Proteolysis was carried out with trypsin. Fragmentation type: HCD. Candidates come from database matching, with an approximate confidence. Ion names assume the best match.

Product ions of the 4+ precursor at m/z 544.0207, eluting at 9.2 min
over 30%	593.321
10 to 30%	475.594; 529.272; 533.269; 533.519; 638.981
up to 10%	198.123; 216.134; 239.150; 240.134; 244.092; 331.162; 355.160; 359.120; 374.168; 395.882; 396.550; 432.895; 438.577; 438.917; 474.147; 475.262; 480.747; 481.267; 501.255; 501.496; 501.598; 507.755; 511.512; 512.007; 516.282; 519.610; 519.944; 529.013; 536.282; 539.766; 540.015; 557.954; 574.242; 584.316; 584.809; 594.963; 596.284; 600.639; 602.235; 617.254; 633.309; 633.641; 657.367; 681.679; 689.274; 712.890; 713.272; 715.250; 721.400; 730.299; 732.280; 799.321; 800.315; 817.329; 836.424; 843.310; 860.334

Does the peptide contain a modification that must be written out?
Yes, modified as follows: carbamylation on the N-terminus.

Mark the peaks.
593.321	y11^2+
638.981	y17^3+
584.809	y11-NH3^2+
732.280	b6
395.882	y11^3+
657.367	y12^2+
536.282	y10-NH3^2+
481.267	y13^3+
539.766	precursor-NH3^4+
540.015	precursor-NH3^4+ M+1
584.316	y11-H2O^2+
715.250	b6-NH3
617.254	b5
244.092	int. DQ
519.944	y14^3+ M+1
600.639	y16^3+
681.679	y18^3+
516.282	y9^2+
836.424	y15^2+
519.610	y14^3+
721.400	y13^2+
359.120	int. DQD
374.168	b3
511.512	y18^4+
860.334	b7
438.577	y12^3+
712.890	y13-NH3^2+
474.147	int. DQDD
843.310	b7-NH3
557.954	y15^3+

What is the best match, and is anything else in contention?
(carb)-SKDQDDQKPGPSERSRATK [secure]